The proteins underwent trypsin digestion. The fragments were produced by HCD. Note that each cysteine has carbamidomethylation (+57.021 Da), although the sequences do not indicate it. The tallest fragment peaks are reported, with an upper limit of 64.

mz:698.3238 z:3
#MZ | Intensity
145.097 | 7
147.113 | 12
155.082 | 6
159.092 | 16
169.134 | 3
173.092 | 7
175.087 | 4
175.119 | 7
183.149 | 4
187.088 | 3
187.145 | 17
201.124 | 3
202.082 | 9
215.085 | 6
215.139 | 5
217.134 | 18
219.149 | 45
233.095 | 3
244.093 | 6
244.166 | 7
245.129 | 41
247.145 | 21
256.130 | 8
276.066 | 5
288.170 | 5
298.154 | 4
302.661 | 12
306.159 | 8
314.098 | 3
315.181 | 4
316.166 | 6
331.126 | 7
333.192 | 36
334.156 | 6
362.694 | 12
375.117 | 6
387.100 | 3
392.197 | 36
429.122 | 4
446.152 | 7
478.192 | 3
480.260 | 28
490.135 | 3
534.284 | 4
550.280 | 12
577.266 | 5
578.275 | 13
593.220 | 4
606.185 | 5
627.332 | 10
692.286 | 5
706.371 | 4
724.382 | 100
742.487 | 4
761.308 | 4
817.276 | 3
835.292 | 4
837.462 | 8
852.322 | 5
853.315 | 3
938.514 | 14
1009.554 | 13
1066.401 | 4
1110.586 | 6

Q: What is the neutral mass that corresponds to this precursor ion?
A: The expression (m/z − 1.00728) × 3 evaluates to 2091.950 Da.

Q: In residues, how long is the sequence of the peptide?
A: The peptide is 17 residues long.

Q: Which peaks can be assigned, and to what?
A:
- y1 +K, 147.113
- y2 +W, 333.192
- y3 +F, 480.260
- y4 +F, 627.332
- y5 +P, 724.382
- y5 2+, 362.694
- y6 +I, 837.462
- y7 +T, 938.514
- y8 +A, 1009.554
- y9 +T, 1110.586
- b2 +VF, 247.145
- b5 +SNE, 577.266
- b6 +D, 692.286
- b7 +C, 852.322
- y2-H2O, 315.181
- b3-H2O, 316.166
- b7-NH3, 835.292
- b9-H2O, 1066.401
- a2, 219.149
- internal-TA-CO, 145.097
- internal-TA-H2O, 155.082
- internal-TA, 173.092
- internal-TI-CO, 187.145
- internal-SN, 202.082
- internal-MT-H2O, 215.085
- internal-TI, 215.139
- internal-PF-CO, 217.134
- internal-MT, 233.095
- internal-NE, 244.093
- internal-PF, 245.129
- internal-DC, 276.066
- internal-FW-CO, 306.159
- internal-SNE, 331.126
- internal-FW, 334.156
- internal-PFF, 392.197
- internal-SNED, 446.152
- internal-FSNE, 478.192
- internal-PFFW, 578.275
- imm W, 159.092

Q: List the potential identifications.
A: VFSNEDCMTATIPFFWK
Estimated probability: 99%

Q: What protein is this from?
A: Eukaryotic translation elongation factor 1 (EmuJ_000113800, A0A087VYS3), residues 281 to 297.

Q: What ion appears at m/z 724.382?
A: You are looking at y5 at m/z 724.382, which corresponds to the last 5 residues (PFFWK), charge 1+.

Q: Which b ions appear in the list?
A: b2, b5, b6 and b7.

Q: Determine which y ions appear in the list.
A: y1, y2, y3, y4, y5, y6, y7, y8 and y9.